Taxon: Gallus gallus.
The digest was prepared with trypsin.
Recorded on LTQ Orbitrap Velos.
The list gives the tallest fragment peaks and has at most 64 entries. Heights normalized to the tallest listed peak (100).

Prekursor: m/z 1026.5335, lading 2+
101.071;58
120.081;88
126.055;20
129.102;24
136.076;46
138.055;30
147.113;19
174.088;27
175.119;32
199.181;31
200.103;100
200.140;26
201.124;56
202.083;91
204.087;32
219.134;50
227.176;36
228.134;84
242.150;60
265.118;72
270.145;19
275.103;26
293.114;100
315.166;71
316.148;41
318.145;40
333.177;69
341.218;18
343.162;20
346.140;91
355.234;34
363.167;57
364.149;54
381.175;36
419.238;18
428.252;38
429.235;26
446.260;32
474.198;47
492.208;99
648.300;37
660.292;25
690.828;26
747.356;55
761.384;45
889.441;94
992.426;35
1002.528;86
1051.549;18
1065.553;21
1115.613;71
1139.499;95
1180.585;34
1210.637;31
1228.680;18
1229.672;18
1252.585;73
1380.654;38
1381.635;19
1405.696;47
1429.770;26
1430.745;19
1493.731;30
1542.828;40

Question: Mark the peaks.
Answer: 219.134: y2, 333.177: y3, 446.260: y4, 293.114: b2, 364.149: b3, 492.208: b4, 660.292: b6, 992.426: b10, 1139.499: b11, 1252.585: b12, 1380.654: b13, 1493.731: b14, 201.124: y2-H2O, 315.166: y3-H2O, 316.148: y3-NH3, 428.252: y4-H2O, 429.235: y4-NH3, 275.103: b2-H2O, 346.140: b3-H2O, 474.198: b4-H2O, 265.118: a2, 174.088: int(NS-CO), 199.181: int(LL-CO), 200.103: int(AQ), 200.140: int(LN-CO), 202.083: int(NS), 227.176: int(LL), 228.134: int(LN), 242.150: int(LQ), 341.218: int(LLN), 343.162: int(PASS), 355.234: int(LQL), 363.167: int(YAQ), 101.071: imm. Q, 120.081: imm. F, 136.076: imm. Y

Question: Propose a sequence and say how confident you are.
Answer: EYAQPASSSAFLQLLLNSL
Match confidence: very strong